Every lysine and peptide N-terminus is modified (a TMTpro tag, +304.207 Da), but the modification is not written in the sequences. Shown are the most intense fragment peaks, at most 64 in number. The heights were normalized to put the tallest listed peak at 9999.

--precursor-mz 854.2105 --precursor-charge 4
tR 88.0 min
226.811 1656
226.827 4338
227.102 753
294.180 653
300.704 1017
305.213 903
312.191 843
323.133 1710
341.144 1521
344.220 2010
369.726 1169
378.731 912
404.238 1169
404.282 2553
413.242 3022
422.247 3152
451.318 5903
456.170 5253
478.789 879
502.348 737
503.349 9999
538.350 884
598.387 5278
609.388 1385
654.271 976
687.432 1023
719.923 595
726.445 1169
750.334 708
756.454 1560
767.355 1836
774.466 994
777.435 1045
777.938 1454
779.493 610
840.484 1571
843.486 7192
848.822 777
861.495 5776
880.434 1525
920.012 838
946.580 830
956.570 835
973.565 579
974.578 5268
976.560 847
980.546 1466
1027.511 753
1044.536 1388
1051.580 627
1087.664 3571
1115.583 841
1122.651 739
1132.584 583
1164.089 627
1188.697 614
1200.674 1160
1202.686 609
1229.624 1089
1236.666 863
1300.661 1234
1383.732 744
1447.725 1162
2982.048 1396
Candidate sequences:
#1 VVPSSSLIPENDPTLLFANAGM[+15.9949]NQFK (confidence 99%)
Modifications: oxidation on M22
Formula: C141[13C]14H247N33[15N]4O46S
Calculated mass: 3412.8198 Da
Share of listed intensity explained: 67%
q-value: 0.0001
Source protein: Alanine--tRNA ligase (alaS, P61698)
Protein positions: 21-46
Neutral mass: 3412.813 Da
Assigned peaks: 451.318 = y1+ +K | 598.387 = y2+ +F | 726.445 = y3+ +Q | 840.484 = y4+ +N | 1044.536 = y6+ +GM[+15.9949] | 1115.583 = y7+ +A | 1229.624 = y8+ +N | 1300.661 = y9+ +A | 1447.725 = y10+ +F | 1164.089 = y18++ | 404.282 = b1+ +V | 503.349 = b2+ +V | 687.432 = b4+ +PS | 774.466 = b5+ +S | 861.495 = b6+ +S | 974.578 = b7+ +L | 1087.664 = b8+ +I | 980.546 = y6-CH4SO+ | 1027.511 = y6-NH3+ | 1051.580 = y7-CH4SO+ | 1236.666 = y9-CH4SO+ | 1383.732 = y10-CH4SO+ | 756.454 = b5-H2O+ | 843.486 = b6-H2O+ | 956.570 = b7-H2O+ | 946.580 = a7+ | 227.102 = int(PE) | 294.180 = int(PTL-H2O) | 312.191 = int(PTL) | 323.133 = int(PEN-H2O) | 341.144 = int(PEN) | 456.170 = int(PEND) | 654.271 = int(PENDPT) | 305.213 = whole tag

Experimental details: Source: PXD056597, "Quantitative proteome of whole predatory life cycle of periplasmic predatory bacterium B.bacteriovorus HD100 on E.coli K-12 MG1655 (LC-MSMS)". The material is from Bdellovibrio bacteriovorus HD100. Recorded for this sample: strain: HD100 and K-12 MG1655; material: cell pellet; genotype: wild type; medium: Ca/HEPES buffer. The proteins had been digested by trypsin. The instrument was Orbitrap Fusion Lumos.